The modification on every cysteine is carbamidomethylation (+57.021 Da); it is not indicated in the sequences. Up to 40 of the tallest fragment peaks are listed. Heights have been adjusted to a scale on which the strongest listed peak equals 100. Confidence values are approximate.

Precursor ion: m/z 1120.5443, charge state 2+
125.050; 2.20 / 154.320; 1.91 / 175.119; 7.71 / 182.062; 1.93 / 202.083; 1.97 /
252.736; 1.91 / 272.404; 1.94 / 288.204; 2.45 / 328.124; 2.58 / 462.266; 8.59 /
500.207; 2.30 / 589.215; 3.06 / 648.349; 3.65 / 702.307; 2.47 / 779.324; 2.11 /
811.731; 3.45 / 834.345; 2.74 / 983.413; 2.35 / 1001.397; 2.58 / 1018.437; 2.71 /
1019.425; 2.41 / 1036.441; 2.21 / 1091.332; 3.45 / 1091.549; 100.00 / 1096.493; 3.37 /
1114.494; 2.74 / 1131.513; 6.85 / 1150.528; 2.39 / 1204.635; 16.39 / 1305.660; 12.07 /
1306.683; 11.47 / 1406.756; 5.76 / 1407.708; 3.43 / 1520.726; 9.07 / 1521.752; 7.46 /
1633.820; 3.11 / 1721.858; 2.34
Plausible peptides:
1) NSGSSSSLNTTLPSTSAWSSIR (0.90)
Modified residues: none; Calculated monoisotopic mass: 2239.0717 Da; Mass error: +1.1 ppm; Share of listed intensity explained: 70%; Observed mass: 2239.074 Da; Order not shown by the fragments: N1-S2, G3-N9, P13-A17
Explained peaks:
| m/z | ion |
|---|---|
| 175.12 | y1 |
| 202.08 | b2 |
| 288.20 | y2 |
| 328.12 | b4-H2O |
| 462.27 | y4 |
| 589.22 | b7-H2O |
| 648.35 | y5 |
| 702.31 | b8-H2O |
| 834.35 | b9 |
| 1018.44 | b11-H2O |
| 1019.43 | b11-NH3 |
| 1036.44 | b11 |
| 1091.55 | y10 |
| 1131.51 | b12-H2O |
| 1204.64 | y11 |
| 1305.66 | y12 |

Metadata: This one is from Homo sapiens. Proteolysis was carried out with trypsin. Fragmented using HCD.